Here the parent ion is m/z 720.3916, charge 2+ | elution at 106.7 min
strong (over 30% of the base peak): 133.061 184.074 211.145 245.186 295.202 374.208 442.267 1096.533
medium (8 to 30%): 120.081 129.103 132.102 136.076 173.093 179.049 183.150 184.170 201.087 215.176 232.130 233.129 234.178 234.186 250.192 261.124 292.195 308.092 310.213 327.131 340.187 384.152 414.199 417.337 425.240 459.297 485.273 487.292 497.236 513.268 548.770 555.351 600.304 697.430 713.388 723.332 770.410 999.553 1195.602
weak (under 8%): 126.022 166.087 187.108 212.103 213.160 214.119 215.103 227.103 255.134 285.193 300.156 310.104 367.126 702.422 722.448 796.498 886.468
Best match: YPIPELGPNDVLL 99%
Error: -1.5 ppm
Species: Mus musculus
Neutral mass: 1438.769 Da
Identified fragments: y1 (132.102), y2 (245.186), b2 (261.124), b3 (374.208), b5 (600.304), b6 (713.388), b7 (770.410), b10 (1096.533), b11 (1195.602), a2 (233.129), int(ELG) (300.156), int(PND) (327.131), int(IPE) (340.187), int(GPND) (384.152), immonium Y (136.076)

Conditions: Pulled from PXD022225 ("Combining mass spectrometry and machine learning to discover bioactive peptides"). Origin (species): Mus musculus. Protease: none. Peptide fragmentation: HCD.